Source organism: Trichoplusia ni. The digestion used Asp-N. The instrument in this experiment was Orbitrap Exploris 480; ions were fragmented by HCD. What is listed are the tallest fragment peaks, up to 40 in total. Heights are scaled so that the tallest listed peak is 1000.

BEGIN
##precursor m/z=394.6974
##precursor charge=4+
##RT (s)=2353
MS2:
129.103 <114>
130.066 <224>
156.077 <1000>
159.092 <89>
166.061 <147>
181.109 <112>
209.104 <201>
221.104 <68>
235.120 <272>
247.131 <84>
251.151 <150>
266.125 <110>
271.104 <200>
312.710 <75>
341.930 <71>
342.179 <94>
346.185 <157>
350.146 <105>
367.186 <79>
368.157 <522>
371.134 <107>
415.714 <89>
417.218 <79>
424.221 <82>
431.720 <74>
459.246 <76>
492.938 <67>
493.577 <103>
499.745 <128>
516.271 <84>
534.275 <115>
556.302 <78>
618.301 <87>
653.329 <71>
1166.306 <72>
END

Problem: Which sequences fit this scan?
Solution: PHAHLHHQHLPDH
Confidence in the match: secure, 99%

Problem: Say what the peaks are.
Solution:
156.08	y1
181.11	internal-HA-CO
209.10	internal-HA
235.12	b2
251.15	internal-HL
266.13	internal-HQ
271.10	y2
350.15	y3-H2O
368.16	y3
415.71	b7++
459.25	internal-HAHL
493.58	y12+++
516.27	internal-LHHQ
556.30	b5
618.30	y5